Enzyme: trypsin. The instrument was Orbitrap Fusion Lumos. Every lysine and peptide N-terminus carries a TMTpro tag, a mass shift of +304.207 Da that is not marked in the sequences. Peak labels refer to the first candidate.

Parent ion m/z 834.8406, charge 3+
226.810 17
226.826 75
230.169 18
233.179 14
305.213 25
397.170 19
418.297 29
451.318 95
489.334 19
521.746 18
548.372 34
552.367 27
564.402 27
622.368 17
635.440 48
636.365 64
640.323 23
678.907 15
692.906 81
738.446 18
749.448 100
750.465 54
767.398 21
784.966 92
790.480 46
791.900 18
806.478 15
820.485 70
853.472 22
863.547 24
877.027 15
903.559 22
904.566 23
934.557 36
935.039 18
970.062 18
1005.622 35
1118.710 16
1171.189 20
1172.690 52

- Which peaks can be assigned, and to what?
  [(305.213, "whole tag"), (451.318, "y1"), (564.402, "y2"), (635.440, "y3"), (636.365, "b6 2+"), (640.323, "b3"), (692.906, "b7 2+"), (749.448, "b8 2+"), (750.465, "y4"), (784.966, "b9 2+"), (820.485, "b10 2+"), (863.547, "y5"), (877.027, "b11 2+"), (970.062, "b13 2+"), (1005.622, "y7"), (1118.710, "y8")]

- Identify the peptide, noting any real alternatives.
  - YGDKAQLLAAIDALK - 0.99
Likely interfering peptide: IAMLGIPPSDM(ox)SIDWTK/3 at m/z 833.79, with b2 489.334, y2 552.367, y3 738.446, b5 790.480, y4 853.472, b6 903.559